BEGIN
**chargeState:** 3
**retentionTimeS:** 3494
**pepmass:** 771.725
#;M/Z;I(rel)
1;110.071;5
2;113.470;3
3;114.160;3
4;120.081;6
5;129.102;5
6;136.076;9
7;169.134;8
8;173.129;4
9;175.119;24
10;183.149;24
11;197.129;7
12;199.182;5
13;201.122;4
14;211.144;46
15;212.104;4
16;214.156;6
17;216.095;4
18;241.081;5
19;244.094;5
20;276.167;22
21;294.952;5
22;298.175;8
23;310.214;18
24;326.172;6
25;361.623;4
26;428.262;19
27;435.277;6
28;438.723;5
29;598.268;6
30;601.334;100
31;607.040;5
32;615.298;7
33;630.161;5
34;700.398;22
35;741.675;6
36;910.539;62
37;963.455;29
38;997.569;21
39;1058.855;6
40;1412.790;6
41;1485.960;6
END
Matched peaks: 175.119 -> y1 +R, 276.167 -> y2 +T, 601.334 -> y5 +PVE, 700.398 -> y6 +V, 910.539 -> y8 +PL, 997.569 -> y9 +S, 615.298 -> b5, 598.268 -> b5-NH3, 214.156 -> a2, 169.134 -> int(VP-CO), 173.129 -> int(LS-CO), 183.149 -> int(PL-CO), 197.129 -> int(VP), 201.122 -> int(LS), 211.144 -> int(PL), 244.094 -> int(NE), 298.175 -> int(LSP), 310.214 -> int(PLV), 326.172 -> int(PVE)
Possible peptides:
* QLMNQSQNEELSPLVPVETR as its M+1 isotope (fairly high, 90%)
PTMs: none; Formula: C97H162N28O35S; Bond coverage: 7 of 19; Protein: Centrosomal protein of 97 kDa (CEP97, Q8IW35); Location: 303-322; Order not fixed by the main ion series: Q1-Q5, S6-L11, P13-L14, P16-E18

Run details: Sample source (organism): Homo sapiens. Digest: trypsin. Fragment ions were generated by HCD.